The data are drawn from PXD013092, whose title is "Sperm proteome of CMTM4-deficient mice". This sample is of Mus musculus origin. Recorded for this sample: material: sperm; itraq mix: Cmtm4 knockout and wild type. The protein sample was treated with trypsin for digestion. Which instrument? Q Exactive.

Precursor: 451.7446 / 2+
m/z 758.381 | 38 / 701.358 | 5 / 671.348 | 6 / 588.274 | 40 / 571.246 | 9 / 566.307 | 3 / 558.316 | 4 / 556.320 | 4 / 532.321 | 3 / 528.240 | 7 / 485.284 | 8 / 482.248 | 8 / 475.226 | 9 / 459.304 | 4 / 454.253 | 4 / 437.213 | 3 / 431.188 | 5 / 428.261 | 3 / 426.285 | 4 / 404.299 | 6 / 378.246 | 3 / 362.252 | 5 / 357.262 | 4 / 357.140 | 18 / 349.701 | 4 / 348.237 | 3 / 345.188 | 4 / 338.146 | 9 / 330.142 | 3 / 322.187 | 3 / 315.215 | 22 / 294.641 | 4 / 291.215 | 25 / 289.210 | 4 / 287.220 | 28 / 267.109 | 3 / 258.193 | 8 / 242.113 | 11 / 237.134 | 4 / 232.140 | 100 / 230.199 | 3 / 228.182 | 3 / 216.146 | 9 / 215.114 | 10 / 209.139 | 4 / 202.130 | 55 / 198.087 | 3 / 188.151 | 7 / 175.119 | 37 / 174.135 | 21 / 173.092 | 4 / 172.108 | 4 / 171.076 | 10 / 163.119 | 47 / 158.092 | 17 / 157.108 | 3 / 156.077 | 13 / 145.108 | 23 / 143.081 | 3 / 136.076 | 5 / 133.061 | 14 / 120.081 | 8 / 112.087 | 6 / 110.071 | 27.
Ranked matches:
1) [iTRAQ4plex]-GLP[Oxidation]GADGR 90%
PTMs: an iTRAQ 4-plex tag on the N-terminus and oxidation on P3 | Chemical formula: C34[13C]3H63N12[15N]O13 | Calculated monoisotopic mass: 901.4739 Da | Matched intensity: 59% | Bonds covered: 7 of 7 | Measured neutral mass: 901.475 Da | Residues whose order the peaks leave open: none
Fragment ions: [(232.140, "y2"), (202.130, "b1"), (588.274, "y6"), (175.119, "y1"), (287.220, "a2"), (145.108, "intact tag"), (315.215, "b2"), (174.135, "a1"), (357.140, "int P[Oxidation]GAD"), (158.092, "y1-NH3"), (242.113, "int P[Oxidation]GA"), (171.076, "int P[Oxidation]G"), (215.114, "y2-NH3"), (571.246, "y6-NH3"), (475.226, "y5"), (485.284, "b4"), (112.087, "imm(R-NH3)"), (671.348, "b6"), (701.358, "y7"), (294.641, "y6^2"), (556.320, "b5"), (330.142, "y3-NH3"), (428.261, "b3"), (157.108, "y1-H2O"), (143.081, "int P[Oxidation]G-CO")]